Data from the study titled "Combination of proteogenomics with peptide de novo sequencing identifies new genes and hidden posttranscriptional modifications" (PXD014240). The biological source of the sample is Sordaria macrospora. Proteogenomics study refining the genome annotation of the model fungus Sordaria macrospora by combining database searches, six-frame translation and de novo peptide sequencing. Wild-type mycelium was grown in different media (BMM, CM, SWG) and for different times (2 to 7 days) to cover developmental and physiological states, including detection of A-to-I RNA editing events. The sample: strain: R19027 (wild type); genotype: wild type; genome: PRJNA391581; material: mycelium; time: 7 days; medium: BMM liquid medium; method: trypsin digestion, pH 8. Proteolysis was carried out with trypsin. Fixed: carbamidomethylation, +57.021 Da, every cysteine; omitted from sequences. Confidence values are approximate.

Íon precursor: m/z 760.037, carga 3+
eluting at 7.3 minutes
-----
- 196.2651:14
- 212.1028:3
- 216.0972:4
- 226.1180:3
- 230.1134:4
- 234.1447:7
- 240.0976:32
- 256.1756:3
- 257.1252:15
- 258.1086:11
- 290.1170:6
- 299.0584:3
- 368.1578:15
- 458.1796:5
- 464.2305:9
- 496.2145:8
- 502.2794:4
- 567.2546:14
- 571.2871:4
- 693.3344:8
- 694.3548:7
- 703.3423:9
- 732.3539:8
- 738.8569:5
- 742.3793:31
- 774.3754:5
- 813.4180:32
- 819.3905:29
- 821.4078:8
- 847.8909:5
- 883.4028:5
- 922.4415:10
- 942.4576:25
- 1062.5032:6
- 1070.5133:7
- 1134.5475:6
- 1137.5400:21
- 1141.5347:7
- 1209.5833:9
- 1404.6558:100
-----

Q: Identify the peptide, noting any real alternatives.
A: RVVGGSGEAEQASQTQTQTESK - 99%

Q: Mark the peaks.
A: 234.1447 = y2 | 464.2305 = y4 | 693.3344 = y6 | 821.4078 = y7 | 922.4415 = y8 | 1137.5400 = y10 | 256.1756 = b2 | 742.3793 = b8 | 813.4180 = b9 | 942.4576 = b10 | 1070.5133 = b11 | 1141.5347 = b12 | 571.2871 = b12 2+ | 240.0976 = int. GEA-H2O | 258.1086 = int. GEA

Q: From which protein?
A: Uncharacterized protein (SMACR_02488, A0A8S8ZMZ2), residues 414 to 435.

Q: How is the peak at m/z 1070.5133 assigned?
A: The ion at m/z 1070.5133 is b11, corresponding to the first 11 residues (RVVGGSGEAEQ), charge 1+.